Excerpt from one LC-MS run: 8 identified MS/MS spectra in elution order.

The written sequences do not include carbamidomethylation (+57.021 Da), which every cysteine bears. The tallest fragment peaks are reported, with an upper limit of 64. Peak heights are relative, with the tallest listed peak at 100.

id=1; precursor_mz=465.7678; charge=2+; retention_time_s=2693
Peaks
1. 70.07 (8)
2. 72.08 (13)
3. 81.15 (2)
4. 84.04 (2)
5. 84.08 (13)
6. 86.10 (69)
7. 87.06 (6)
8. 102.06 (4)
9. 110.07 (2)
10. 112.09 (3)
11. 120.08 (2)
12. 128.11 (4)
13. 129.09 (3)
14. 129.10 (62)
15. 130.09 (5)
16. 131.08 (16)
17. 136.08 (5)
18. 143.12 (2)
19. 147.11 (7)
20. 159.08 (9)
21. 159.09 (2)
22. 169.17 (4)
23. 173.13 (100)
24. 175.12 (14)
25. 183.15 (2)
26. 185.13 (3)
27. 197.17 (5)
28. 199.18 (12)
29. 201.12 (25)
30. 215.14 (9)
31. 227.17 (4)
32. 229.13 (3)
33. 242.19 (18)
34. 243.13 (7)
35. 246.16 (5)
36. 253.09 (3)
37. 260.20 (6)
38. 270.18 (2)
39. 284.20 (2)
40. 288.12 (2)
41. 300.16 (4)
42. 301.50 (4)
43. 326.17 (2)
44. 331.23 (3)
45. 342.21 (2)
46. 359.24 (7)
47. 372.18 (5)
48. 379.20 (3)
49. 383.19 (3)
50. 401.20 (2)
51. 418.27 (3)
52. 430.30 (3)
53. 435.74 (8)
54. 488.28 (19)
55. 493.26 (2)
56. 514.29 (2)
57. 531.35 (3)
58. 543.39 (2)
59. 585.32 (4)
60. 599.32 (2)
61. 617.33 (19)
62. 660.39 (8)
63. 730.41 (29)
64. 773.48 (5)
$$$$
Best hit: SILEEIAR
Confidence in the match: 0.99
Molecular formula: C40H71N11O14; Cleavages seen: 5 of 7; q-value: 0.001; Neutral mass: 929.521 Da; Order not fixed by the main ion series: S1-I2, E5-I6
Interpreted peaks: 84.04: immonium E-H2O | 86.10: immonium L/I | 102.06: immonium E | 112.09: immonium R-NH3 | 173.13: a2 | 175.12: y1 | 185.13: internal IA | 199.18: internal IL-CO | 201.12: b2 | 215.14: internal LE-CO | 227.17: internal IL | 229.13: y2-NH3 | 243.13: internal LE | 246.16: y2 | 342.21: y3-NH3 | 372.18: internal LEE | 488.28: y4 | 599.32: y5-H2O | 617.33: y5 | 730.41: y6

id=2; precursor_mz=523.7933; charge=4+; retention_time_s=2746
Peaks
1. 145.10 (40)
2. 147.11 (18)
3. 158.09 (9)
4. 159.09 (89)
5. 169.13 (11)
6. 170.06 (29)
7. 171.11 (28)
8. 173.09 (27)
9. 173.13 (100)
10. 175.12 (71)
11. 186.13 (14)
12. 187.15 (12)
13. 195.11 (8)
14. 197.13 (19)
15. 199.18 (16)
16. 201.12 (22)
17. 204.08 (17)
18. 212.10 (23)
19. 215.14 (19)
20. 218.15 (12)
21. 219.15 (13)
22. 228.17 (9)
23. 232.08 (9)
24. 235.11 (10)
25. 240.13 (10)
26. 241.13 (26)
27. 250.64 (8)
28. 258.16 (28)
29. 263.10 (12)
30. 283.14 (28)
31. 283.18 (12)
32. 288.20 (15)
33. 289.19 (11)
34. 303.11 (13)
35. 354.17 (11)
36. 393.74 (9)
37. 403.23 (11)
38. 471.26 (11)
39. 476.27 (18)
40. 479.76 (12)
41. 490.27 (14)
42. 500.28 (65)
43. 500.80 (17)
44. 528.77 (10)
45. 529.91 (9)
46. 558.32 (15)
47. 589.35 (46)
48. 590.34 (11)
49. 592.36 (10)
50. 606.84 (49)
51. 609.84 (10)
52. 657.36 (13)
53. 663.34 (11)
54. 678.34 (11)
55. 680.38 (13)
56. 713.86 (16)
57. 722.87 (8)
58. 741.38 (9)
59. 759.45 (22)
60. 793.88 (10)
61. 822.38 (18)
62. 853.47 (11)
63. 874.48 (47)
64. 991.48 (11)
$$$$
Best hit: GLITVKDFVKAEQYPNAAK
Confidence in the match: 0.90
Molecular formula: C96H154N24O28; Cleavages seen: 8 of 18; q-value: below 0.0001; Neutral mass: 2091.144 Da; Order not fixed by the main ion series: G1-L2, I3-K10, A11-Q13
Interpreted peaks: 145.10: y3++ | 147.11: y1 | 171.11: b2 | 201.12: y2-NH3 | 218.15: y2 | 250.64: y5++ | 289.19: y3 | 403.23: y4 | 500.28: y5 | 663.34: y6 | 991.48: y9

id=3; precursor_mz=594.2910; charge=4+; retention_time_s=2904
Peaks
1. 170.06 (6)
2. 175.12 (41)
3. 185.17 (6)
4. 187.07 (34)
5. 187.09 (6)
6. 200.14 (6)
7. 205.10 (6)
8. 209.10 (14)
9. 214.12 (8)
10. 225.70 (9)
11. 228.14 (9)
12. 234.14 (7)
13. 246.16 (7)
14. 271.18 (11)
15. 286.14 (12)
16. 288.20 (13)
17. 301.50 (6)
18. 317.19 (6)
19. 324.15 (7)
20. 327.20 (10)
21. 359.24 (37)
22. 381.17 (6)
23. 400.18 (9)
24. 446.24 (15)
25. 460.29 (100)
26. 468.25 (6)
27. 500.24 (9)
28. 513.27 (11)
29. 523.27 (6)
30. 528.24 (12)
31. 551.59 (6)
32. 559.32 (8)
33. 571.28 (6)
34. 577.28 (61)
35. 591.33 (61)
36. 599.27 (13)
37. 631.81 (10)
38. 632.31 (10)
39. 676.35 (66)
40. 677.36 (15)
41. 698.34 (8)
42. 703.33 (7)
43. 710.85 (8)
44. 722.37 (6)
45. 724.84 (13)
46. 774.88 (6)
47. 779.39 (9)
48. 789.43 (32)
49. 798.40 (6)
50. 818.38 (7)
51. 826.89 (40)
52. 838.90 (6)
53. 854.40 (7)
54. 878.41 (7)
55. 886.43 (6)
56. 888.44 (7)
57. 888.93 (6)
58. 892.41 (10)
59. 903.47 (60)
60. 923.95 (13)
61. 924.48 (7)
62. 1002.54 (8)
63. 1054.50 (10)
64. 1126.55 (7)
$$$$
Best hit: FGWHAVEAAHRGEFGMMTALR
Confidence in the match: 0.99
Molecular formula: C106H156N32O27S2; Cleavages seen: 13 of 20; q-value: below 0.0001; Neutral mass: 2373.135 Da; Order not fixed by the main ion series: F1-G2, W3-H4, E7-R11, G12-E13
Interpreted peaks: 175.12: y1 | 187.07: internal GE | 187.09: b2-H2O | 205.10: b2 | 209.10: internal HA | 271.18: y2-NH3 | 288.20: y2 | 324.15: internal WH | 359.24: y3 | 381.17: internal GWH | 460.29: y4 | 500.24: a4 | 528.24: b4 | 551.59: b15+++ | 571.28: a5 | 591.33: y5 | 599.27: b5 | 631.81: b11++ | 632.31: b11++ iso1 | 698.34: b6 | 722.37: y6 | 724.84: b13++ | 779.39: y7 | 818.38: b15-NH3++ | 826.89: b15++ | 838.90: y15++ | 888.44: y16++ | 892.41: b16++ | 923.95: y17++

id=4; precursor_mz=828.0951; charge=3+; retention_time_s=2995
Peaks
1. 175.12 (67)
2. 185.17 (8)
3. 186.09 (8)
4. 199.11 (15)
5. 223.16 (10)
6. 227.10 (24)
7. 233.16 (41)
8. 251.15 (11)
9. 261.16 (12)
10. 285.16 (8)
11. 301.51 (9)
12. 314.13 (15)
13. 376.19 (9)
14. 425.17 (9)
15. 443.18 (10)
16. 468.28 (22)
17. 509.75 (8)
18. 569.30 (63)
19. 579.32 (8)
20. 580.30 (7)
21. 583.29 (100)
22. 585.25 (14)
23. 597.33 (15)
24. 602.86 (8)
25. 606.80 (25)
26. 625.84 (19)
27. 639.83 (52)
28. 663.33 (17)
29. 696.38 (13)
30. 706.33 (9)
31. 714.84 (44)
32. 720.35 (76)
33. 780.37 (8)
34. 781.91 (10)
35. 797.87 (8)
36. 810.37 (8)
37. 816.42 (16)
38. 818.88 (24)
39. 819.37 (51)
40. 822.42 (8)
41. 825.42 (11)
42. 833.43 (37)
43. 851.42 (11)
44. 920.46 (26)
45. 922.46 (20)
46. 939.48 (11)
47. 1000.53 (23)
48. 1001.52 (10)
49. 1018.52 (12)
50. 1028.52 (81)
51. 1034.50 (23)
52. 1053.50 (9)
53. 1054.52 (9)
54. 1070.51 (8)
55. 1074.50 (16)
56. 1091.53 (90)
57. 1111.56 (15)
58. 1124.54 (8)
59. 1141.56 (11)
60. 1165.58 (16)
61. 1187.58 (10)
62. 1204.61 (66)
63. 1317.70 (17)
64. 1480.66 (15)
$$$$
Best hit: FLDAGDRGPVHLLGNSLGGAVCTR
Confidence in the match: 0.99
Molecular formula: C106H172N34O33S; Cleavages seen: 12 of 23; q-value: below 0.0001; Neutral mass: 2481.263 Da; Order not fixed by the main ion series: F1-L2, A4-V10, G19-T23
Interpreted peaks: 175.12: y1 | 186.09: internal GGA | 223.16: internal HL-CO | 233.16: a2 | 251.15: internal HL | 261.16: b2 | 285.16: internal LGN | 376.19: b3 | 583.29: b11++ | 639.83: b12++ | 663.33: y6 | 696.38: b13++ | 720.35: y7 | 781.91: b15++ | 822.42: prec-NH3+++ | 825.42: b16++ | 833.43: y8 | 920.46: y9 | 1000.53: a10 | 1028.52: b10 | 1034.50: y10 | 1074.50: y11-NH3 | 1091.53: y11 | 1111.56: y22++ | 1165.58: b11 | 1187.58: y12-NH3 | 1204.61: y12 | 1317.70: y13

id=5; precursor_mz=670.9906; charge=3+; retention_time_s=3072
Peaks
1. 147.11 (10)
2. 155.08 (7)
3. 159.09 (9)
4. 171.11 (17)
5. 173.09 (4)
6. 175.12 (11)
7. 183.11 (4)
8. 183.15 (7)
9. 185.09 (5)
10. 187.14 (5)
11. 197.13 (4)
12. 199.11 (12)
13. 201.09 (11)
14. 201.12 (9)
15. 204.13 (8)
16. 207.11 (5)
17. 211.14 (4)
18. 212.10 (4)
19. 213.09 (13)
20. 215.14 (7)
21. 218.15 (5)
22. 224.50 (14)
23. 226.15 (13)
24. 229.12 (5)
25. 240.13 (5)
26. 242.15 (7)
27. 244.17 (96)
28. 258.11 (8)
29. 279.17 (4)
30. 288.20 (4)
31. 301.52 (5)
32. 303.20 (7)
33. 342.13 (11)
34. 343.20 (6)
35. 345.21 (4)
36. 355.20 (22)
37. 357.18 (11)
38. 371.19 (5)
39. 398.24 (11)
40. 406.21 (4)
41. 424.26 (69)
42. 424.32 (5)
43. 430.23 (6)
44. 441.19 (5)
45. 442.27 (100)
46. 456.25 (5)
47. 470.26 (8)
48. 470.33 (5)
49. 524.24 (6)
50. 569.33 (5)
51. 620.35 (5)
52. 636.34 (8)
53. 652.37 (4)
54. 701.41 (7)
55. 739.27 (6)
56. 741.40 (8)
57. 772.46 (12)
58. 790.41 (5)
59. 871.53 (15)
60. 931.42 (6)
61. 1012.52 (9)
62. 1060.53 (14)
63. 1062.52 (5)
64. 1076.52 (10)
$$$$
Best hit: AYM[+15.9949]DAGNLVPDEVTIGMAK
Confidence in the match: 0.90
Molecular formula: C86H139N21O30S2; Cleavages seen: 6 of 18; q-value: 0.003; Neutral mass: 2009.950 Da; Order not fixed by the main ion series: A1-N7, L8-V9, P10-V13, T14-I15, G16-M17
Interpreted peaks: 147.11: y1 | 201.12: y2-NH3 | 207.11: a2 | 218.15: y2 | 406.21: y4 | 620.35: y6 | 701.41: y7-H2O | 739.27: b7 | 1060.53: y10
Probably mixed in: IGAEVVAGDILVGK, 2+, precursor 670.89. Ions: 171.11: b2 | 204.13: y2 | 242.15: b3 | 303.20: y3 | 371.19: b4 | 470.26: b5 | 569.33: b6 | 772.46: y8

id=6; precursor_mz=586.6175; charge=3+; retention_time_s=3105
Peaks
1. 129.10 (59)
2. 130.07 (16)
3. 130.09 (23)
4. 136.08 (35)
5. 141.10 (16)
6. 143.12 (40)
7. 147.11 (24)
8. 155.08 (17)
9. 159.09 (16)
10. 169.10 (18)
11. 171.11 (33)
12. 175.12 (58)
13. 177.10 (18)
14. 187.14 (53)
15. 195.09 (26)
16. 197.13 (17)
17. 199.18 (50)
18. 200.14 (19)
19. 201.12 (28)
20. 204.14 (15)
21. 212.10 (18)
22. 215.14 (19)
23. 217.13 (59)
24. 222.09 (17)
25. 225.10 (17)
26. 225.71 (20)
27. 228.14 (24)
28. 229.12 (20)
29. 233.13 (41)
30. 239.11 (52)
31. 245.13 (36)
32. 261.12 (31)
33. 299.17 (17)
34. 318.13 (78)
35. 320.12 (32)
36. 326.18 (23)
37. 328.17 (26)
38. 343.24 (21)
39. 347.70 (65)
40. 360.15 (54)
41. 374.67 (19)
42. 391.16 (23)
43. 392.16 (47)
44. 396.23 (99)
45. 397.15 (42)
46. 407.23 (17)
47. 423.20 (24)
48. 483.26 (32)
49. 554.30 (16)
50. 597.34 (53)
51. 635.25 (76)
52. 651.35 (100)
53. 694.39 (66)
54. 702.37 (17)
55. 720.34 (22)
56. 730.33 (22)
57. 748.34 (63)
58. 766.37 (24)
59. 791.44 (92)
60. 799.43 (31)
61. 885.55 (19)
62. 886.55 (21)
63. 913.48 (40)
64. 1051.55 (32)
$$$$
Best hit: THSHGDLPFDPFM[+15.9949]IK
Confidence in the match: 0.99
Molecular formula: C80H116N20O23S; Cleavages seen: 9 of 14; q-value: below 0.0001; Neutral mass: 1756.831 Da; Order not fixed by the main ion series: T1-H2, S3-D6, M13-I14
Interpreted peaks: 129.10: y1-H2O | 130.09: y1-NH3 | 147.11: y1 | 239.11: b2 | 318.13: b6++ | 326.18: y5++ | 343.24: y3-CH4SO | 360.15: internal PFD | 374.67: b7++ | 392.16: internal PFM[+15.9949] | 397.15: internal SHGD | 407.23: y3 | 423.20: b8++ | 554.30: y4 | 635.25: b6 | 651.35: y5 | 720.34: a7 | 730.33: b7-H2O | 748.34: b7 | 766.37: y6

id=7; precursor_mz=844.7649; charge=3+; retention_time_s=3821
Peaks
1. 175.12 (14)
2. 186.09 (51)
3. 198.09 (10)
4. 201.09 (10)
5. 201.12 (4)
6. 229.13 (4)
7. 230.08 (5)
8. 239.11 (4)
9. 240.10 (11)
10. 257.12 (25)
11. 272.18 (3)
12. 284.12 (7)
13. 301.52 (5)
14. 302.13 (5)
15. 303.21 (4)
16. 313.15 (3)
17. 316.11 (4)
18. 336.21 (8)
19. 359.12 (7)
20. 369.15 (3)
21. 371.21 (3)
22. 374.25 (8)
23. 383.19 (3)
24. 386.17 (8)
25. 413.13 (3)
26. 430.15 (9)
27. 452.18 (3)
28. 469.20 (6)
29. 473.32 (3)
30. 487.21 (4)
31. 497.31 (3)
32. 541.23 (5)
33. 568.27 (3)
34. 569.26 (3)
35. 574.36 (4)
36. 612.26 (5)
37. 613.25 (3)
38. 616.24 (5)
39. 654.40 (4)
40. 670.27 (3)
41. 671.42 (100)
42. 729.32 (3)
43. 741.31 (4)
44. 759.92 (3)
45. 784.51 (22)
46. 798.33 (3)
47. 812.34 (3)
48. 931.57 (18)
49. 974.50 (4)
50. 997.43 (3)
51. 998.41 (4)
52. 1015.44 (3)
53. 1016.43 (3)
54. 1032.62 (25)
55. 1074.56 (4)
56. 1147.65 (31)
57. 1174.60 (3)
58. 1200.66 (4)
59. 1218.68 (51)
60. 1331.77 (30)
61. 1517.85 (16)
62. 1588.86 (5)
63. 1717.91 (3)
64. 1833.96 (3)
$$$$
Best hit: NAAETVNDEAWLADTFIPTVAKR
Confidence in the match: 0.99
Molecular formula: C112H174N30O37; Cleavages seen: 17 of 22; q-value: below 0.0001; Neutral mass: 2531.273 Da; Order not fixed by the main ion series: N1-A2, V6-A10
Interpreted peaks: 175.12: y1 | 186.09: b2 | 201.09: internal AE | 201.12: internal TV | 229.13: a3 | 230.08: internal ND | 239.11: b3-H2O | 240.10: b3-NH3 | 257.12: b3 | 284.12: internal AET-H2O | 302.13: internal AET | 303.21: y2 | 316.11: internal DEA | 336.21: y6++ | 359.12: internal NDE | 371.21: internal AWL | 374.25: y3 | 386.17: b4 | 469.20: b5-H2O | 473.32: y4 | 487.21: b5 | 497.31: internal PTVAK | 568.27: b6-H2O | 569.26: b6-NH3 | 574.36: y5 | 654.40: y6-NH3 | 671.42: y6 | 784.51: y7 | 798.33: b8-NH3 | 931.57: y8 | 997.43: b10-H2O | 998.41: b10-NH3 | 1015.44: b10 | 1032.62: y9 | 1147.65: y10 | 1218.68: y11 | 1331.77: y12 | 1517.85: y13

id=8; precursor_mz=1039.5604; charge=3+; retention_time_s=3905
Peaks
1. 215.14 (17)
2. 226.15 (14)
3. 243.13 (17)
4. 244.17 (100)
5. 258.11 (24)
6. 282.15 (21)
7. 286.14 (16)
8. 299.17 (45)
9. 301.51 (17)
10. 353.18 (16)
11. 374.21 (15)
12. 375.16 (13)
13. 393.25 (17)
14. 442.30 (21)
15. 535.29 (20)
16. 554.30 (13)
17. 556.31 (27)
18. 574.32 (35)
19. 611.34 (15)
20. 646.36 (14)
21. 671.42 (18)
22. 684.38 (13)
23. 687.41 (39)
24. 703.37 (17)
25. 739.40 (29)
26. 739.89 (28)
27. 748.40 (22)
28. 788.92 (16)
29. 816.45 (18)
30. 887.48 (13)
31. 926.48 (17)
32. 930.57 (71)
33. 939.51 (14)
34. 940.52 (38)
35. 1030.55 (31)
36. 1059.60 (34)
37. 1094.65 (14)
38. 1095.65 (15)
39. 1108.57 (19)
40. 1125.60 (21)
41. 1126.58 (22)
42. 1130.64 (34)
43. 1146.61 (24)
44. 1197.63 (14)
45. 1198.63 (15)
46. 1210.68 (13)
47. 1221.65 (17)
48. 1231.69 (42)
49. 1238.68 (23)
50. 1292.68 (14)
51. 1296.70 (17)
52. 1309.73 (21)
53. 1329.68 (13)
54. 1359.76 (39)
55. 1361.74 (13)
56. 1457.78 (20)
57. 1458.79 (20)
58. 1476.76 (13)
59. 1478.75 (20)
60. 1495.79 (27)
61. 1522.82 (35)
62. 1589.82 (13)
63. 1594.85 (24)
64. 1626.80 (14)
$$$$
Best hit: QAVASLVDRGQIAGEVYGATAEPLYSLIPK
Confidence in the match: 0.90
Molecular formula: C140H226N36O44; Cleavages seen: 13 of 29; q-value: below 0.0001; Neutral mass: 3115.659 Da; Order not fixed by the main ion series: Q1-V3, A4-R9, G10-Q11, G14-E15, G18-A19, P23-I28, P29-K30
Interpreted peaks: 226.15: y2-H2O | 244.17: y2 | 258.11: internal AGE | 282.15: b3-NH3 | 286.14: internal GEV | 299.17: b3 | 353.18: b4-NH3 | 374.21: internal PLY | 554.30: b11-H2O++ | 574.32: internal PLYSL | 611.34: b12-NH3++ | 646.36: b13-H2O++ | 687.41: internal PLYSLI | 739.40: b15-H2O++ | 739.89: b15-NH3++ | 748.40: b15++ | 788.92: b16-H2O++ | 930.57: y8 | 940.52: b9 | 1059.60: y9 | 1108.57: b11-NH3 | 1125.60: b11 | 1130.64: y10 | 1221.65: b12-NH3 | 1231.69: y11 | 1238.68: b12 | 1309.73: b13 | 1359.76: y13 | 1476.76: b29-H2O++ | 1478.75: b15-NH3 | 1495.79: b15 | 1522.82: y14 | 1594.85: b16

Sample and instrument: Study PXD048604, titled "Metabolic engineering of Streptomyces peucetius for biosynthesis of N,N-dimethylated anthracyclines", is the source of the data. The sample under study is from Streptomyces peucetius subsp. caesius. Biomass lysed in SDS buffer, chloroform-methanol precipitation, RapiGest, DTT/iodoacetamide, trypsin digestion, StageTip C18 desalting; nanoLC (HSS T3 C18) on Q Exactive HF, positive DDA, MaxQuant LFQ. The proteins were cleaved with trypsin. Acquisition: HCD on Q Exactive HF.